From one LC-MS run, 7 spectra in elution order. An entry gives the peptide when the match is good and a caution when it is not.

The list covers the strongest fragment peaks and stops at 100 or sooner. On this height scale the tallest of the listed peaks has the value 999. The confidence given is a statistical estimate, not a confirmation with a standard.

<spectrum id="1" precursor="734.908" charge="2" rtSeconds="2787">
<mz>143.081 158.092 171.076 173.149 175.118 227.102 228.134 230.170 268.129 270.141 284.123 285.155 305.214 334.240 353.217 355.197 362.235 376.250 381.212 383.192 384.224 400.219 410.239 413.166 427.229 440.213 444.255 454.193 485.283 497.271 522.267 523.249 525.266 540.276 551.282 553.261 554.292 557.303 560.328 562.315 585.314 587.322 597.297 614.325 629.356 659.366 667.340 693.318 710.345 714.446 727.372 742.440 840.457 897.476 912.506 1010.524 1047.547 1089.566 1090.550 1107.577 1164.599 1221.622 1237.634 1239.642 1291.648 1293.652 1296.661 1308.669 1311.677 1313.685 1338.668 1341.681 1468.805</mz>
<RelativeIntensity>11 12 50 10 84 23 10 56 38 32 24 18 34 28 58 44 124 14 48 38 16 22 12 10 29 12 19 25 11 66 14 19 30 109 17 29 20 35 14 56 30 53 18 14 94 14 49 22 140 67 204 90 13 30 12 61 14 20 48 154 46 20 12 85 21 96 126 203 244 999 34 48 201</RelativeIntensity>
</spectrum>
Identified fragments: 175.12 -> y1 +R, 444.26 -> y4 +P(ox)GV, 557.30 -> y5 +P(ox), 614.33 -> y6 +G, 727.37 -> y7 +P(ox), 840.46 -> y8 +I, 897.48 -> y9 +G, 1010.52 -> y10 +P(ox), 1107.58 -> y11 +P, 554.29 -> y11++, 362.24 -> b1 +(tmtpro)-G, 629.36 -> b4 +PP(ox)G, 742.44 -> b5 +I, 912.51 -> b7 +P(ox)G, 158.09 -> y1-NH3, 427.23 -> y4-NH3, 540.28 -> y5-NH3, 597.30 -> y6-NH3, 710.35 -> y7-NH3, 1090.55 -> y11-NH3, 334.24 -> a1, 714.45 -> a5, 1468.81 -> p, 268.13 -> internal-PP(ox)G, 284.12 -> internal-P(ox)GP(ox), 381.21 -> internal-PP(ox)GI, 383.19 -> internal-P(ox)P(ox)GV, 454.19 -> internal-P(ox)GP(ox)P(ox)G, 551.28 -> internal-PP(ox)GIP(ox)G, 553.26 -> internal-P(ox)GP(ox)P(ox)GV, 305.21 -> whole tag
Leading candidate: (tmtpro)-GPP(ox)GIP(ox)GP(ox)P(ox)GVR (confidence 0.75)

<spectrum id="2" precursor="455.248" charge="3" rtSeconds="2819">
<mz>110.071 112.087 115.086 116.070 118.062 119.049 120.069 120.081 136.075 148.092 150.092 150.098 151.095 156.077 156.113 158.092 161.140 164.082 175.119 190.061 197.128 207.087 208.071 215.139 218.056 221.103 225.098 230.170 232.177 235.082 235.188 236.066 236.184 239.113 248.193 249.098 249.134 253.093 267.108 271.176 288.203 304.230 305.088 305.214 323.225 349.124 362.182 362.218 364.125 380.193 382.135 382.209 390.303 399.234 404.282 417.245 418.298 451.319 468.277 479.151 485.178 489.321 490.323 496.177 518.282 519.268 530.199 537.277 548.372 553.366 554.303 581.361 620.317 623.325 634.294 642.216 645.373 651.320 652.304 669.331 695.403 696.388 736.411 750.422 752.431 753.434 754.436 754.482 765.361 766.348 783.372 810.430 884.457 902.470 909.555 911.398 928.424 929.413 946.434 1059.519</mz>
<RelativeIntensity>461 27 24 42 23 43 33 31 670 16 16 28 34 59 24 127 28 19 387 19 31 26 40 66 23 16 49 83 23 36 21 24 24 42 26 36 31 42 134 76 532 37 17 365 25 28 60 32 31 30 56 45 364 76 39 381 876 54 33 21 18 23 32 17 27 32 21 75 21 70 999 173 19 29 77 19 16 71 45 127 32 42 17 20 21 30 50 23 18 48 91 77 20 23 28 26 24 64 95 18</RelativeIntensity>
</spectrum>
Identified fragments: 175.12 -> y1 +R, 288.20 -> y2 +I, 417.25 -> y3 +E, 554.30 -> y4 +H, 669.33 -> y5 +N(deam), 783.37 -> y6 +N, 946.43 -> y7 +Y, 418.30 -> b1 +(tmtpro)-L, 581.36 -> b2 +Y, 695.40 -> b3 +N, 810.43 -> b4 +N(deam), 158.09 -> y1-NH3, 271.18 -> y2-NH3, 399.23 -> y3-H2O, 537.28 -> y4-NH3, 651.32 -> y5-H2O, 652.30 -> y5-NH3, 765.36 -> y6-H2O, 766.35 -> y6-NH3, 928.42 -> y7-H2O, 929.41 -> y7-NH3, 390.30 -> a1, 553.37 -> a2, 225.10 -> internal-N(deam)H-CO, 239.11 -> internal-HE-CO, 249.10 -> internal-HE-H2O, 253.09 -> internal-N(deam)H, 267.11 -> internal-HE, 362.18 -> internal-HEI-H2O, 364.13 -> internal-N(deam)HE-H2O, 380.19 -> internal-HEI, 382.14 -> internal-N(deam)HE, 496.18 -> internal-NN(deam)HE, 530.20 -> internal-YNN(deam)H, 110.07 -> immonium H, 112.09 -> immonium R-NH3, 136.08 -> immonium Y, 305.21 -> whole tag
Leading candidate: (tmtpro)-LYNN(deam)HEIR (confidence 0.99)
Matched intensity: 79%

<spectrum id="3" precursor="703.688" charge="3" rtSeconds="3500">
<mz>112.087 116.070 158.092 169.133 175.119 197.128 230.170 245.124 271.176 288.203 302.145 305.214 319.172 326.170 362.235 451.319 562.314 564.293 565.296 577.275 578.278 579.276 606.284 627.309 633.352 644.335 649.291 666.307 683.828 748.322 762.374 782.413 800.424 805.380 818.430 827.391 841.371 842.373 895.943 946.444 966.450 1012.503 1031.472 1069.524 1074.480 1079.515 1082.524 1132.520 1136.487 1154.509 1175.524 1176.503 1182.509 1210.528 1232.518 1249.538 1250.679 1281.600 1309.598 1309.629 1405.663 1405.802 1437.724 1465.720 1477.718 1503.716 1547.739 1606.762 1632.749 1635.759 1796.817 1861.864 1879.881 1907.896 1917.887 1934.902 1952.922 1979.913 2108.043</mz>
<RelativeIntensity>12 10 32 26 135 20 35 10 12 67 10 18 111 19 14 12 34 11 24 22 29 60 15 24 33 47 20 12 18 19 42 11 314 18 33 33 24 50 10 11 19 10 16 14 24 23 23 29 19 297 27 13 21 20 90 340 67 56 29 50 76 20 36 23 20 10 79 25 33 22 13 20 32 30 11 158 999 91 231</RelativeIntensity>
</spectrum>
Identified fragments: none
Leading candidate: unidentified

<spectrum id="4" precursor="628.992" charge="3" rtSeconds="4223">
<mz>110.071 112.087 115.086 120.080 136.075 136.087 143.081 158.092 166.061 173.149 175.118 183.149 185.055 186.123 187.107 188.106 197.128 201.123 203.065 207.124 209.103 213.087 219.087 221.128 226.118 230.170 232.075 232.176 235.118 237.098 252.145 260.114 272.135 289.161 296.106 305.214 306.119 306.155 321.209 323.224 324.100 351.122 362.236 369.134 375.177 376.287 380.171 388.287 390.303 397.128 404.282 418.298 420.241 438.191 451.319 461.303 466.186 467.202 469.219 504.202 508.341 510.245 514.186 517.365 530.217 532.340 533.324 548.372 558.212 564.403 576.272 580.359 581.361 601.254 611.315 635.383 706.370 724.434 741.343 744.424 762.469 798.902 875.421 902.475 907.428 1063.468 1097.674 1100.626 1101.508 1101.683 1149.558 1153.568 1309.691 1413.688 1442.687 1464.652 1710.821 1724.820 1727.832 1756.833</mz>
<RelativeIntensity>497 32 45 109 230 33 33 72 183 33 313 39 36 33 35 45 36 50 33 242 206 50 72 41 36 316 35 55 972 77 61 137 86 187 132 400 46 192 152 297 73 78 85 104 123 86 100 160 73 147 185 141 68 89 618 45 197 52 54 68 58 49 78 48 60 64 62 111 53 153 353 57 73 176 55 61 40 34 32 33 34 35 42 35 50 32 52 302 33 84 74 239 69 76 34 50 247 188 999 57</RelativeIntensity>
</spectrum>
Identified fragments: 175.12 -> y1 +R, 289.16 -> y2 +N, 576.27 -> y5 +SAE, 875.42 -> y8 +AID, 741.34 -> y14++, 404.28 -> b1 +(tmtpro)-V, 517.37 -> b2 +L, 762.47 -> b5 +GTS, 1309.69 -> b10, 158.09 -> y1-NH3, 272.14 -> y2-NH3, 1464.65 -> y14-NH3, 376.29 -> a1, 112.09 -> immonium R-NH3, 305.21 -> whole tag
Leading candidate: (tmtpro)-VLGTSPEAIDSAENR and a sodium ion in place of a proton (+21.982 Da), position not fixed by the fragments (confidence 0.40)

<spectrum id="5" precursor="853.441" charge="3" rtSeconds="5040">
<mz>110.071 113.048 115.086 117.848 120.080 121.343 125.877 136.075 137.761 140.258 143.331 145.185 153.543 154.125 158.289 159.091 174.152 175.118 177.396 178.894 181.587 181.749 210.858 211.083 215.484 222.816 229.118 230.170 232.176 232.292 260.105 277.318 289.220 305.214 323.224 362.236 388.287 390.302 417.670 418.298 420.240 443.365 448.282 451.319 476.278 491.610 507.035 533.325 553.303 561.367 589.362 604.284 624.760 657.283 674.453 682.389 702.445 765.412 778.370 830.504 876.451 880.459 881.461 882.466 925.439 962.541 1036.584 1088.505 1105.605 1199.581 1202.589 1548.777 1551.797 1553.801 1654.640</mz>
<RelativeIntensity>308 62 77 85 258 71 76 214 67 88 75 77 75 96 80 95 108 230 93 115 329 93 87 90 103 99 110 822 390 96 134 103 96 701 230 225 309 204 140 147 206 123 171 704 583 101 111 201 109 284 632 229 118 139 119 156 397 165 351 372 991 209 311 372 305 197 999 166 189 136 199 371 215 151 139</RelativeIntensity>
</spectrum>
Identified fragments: 451.32 -> y1 +K(tmtpro), 1036.58 -> y6, 362.24 -> b1 +(tmtpro)-G, 476.28 -> b2 +N, 589.36 -> b3 +L, 702.45 -> b4 +L, 830.50 -> b5 +Q, 962.54 -> y5-NH3, 448.28 -> a2, 561.37 -> a3, 674.45 -> a4, 159.09 -> immonium W, 305.21 -> whole tag
Leading candidate: (tmtpro)-GNLLQC(cam)VC(cam)TGN(deam)GRGEWK(tmtpro) (confidence 0.65)

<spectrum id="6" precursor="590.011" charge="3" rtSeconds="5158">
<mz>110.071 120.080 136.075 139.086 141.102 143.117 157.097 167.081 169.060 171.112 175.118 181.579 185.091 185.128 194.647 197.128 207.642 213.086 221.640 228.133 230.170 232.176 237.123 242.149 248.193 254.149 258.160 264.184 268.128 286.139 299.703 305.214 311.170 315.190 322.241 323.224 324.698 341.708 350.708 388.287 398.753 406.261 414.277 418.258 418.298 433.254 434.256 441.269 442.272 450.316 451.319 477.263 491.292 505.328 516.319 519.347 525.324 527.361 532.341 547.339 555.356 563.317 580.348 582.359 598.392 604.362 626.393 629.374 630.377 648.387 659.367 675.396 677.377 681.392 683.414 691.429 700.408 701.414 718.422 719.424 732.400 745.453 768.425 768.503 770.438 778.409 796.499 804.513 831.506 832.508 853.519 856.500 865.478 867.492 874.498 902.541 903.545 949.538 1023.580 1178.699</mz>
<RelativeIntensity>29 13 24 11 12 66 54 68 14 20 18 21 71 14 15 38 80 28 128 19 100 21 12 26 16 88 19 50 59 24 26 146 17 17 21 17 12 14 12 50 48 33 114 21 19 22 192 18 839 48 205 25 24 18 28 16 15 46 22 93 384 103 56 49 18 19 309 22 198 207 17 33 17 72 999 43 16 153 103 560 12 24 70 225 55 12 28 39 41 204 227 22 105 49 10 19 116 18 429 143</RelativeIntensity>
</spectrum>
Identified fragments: 451.32 -> y1 +K(tmtpro), 681.39 -> y3 +T(-h2o)M(ox), 768.43 -> y4 +S, 865.48 -> y5 +P, 434.26 -> b1 +(tmtpro)-E, 547.34 -> b2 +I, 648.39 -> b3 +T, 719.42 -> b4 +A, 832.51 -> b5 +L, 903.55 -> b6 +A, 659.37 -> y10-NH3++, 630.38 -> b3-H2O, 701.41 -> b4-H2O, 406.26 -> a1, 519.35 -> a2, 691.43 -> a4, 804.51 -> a5, 268.13 -> internal-PST(-h2o), 305.21 -> whole tag
Leading candidate: (tmtpro)-EITALAPST(-h2o)M(ox)K(tmtpro) (confidence 0.80) or (tmtpro)-EITALAPS(-h2o)TM(ox)K(tmtpro) (confidence 0.05)
These differ only in where the modification sits.

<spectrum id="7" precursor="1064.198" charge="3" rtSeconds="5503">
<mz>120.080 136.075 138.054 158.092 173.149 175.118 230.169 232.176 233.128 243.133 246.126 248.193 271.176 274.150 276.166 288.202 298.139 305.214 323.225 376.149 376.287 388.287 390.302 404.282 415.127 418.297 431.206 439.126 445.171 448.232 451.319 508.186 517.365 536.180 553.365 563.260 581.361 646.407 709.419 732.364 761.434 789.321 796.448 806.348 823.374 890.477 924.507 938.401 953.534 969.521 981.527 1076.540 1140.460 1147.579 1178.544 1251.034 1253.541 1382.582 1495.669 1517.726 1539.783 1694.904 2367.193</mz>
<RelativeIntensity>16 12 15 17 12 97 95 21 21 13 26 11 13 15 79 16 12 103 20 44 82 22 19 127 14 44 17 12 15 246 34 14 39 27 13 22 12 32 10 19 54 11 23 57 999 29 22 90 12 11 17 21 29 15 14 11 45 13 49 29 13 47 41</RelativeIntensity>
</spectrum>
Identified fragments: 175.12 -> y1 +R, 288.20 -> y2 +I, 448.23 -> y3 +C(cam), 563.26 -> y4 +D, 823.37 -> y6 +PY, 938.40 -> y7 +D, 1140.46 -> y9 +SD, 1253.54 -> y10 +L, 1382.58 -> y11 +E, 1495.67 -> y12 +I, 404.28 -> b1 +(tmtpro)-V, 517.37 -> b2 +L, 646.41 -> b3 +E, 761.43 -> b4 +D, 890.48 -> b5 +E, 1076.54 -> b7 +EG, 1147.58 -> b8 +A, 1694.90 -> b10 +K(tmtpro)D, 2367.19 -> b16, 158.09 -> y1-NH3, 271.18 -> y2-NH3, 431.21 -> y3-NH3, 806.35 -> y6-NH3, 376.29 -> a1, 243.13 -> internal-LE, 376.15 -> internal-DPY, 439.13 -> internal-YDC(cam), 536.18 -> internal-PYDC(cam), 136.08 -> immonium Y, 305.21 -> whole tag
Leading candidate: (tmtpro)-VLEDEEGAK(tmtpro)DIELSDDPYDC(cam)IR via the M+1 peak (confidence 0.99)
Matched intensity: 77%

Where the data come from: Sample organism: Mus musculus. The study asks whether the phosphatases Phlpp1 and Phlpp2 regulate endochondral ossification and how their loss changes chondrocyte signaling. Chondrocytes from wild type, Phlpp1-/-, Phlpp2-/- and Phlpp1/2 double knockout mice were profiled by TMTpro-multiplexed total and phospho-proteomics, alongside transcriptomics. The sample: material: chondrocytes; extract: total protein (unenriched); fraction: 10. Enzyme: trypsin. The spectra were recorded on Orbitrap Fusion Lumos.